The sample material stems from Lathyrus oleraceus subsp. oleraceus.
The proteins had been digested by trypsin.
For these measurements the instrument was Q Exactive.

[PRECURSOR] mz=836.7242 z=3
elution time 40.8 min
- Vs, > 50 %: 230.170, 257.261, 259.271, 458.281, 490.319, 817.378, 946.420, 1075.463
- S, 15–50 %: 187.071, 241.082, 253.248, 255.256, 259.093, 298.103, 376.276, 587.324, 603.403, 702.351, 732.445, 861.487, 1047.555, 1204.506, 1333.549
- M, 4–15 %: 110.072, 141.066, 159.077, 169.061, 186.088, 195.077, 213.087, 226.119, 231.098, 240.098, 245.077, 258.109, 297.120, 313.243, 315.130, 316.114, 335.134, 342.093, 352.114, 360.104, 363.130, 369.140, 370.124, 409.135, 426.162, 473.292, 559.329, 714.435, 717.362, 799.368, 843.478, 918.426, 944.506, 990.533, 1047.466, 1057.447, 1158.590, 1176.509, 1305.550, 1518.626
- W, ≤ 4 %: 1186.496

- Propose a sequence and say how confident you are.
  [TMT6plex]-K[Succinyl]EDDEEEEQGEEEINK[TMT6plex]
How sure: fairly high
Alternatives: -

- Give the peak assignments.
  490.32 is y2, 817.38 is b4, 230.17 is tag ion, 946.42 is b5, 1075.46 is b6, 458.28 is b1, 603.40 is y3, 241.08 is internal-EE-H2O, 702.35 is b3, 376.28 is y1, 259.09 is internal-EE, 1204.51 is b7, 732.45 is y4, 861.49 is y5, 587.32 is b2, 1333.55 is b8, 1047.56 is y7, 187.07 is internal-GE, 298.10 is internal-GEE-H2O, 473.29 is y2-NH3, 918.43 is a5, 240.10 is internal-EQ-H2O, 1176.51 is a7, 1305.55 is a8, 231.10 is internal-EE-CO, 1047.47 is a6, 245.08 is internal-ED, 297.12 is internal-EQG-H2O, 714.44 is y4-H2O, 799.37 is b4-H2O, 159.08 is internal-GE-CO, 559.33 is a2, 990.53 is y6, 316.11 is internal-GEE, 843.48 is y5-H2O, 258.11 is internal-EQ, 1518.63 is b10, 315.13 is internal-EQG, 342.09 is internal-EDD-H2O, 1158.59 is y8-NH3, 169.06 is internal-GE-H2O, 1057.45 is b6-H2O, 360.10 is internal-EDD, 186.09 is internal-QG, 1186.50 is b7-H2O

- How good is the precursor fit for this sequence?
  Calculation gives m/z 836.7220, hence an error of +2.7 ppm.

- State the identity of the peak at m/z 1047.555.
  m/z 1047.555 is assigned as y7, that is, the last 7 residues (GEEEINK), charge 1+.

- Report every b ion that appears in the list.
  b1, b2, b3, b4, b5, b6, b7, b8 and b10.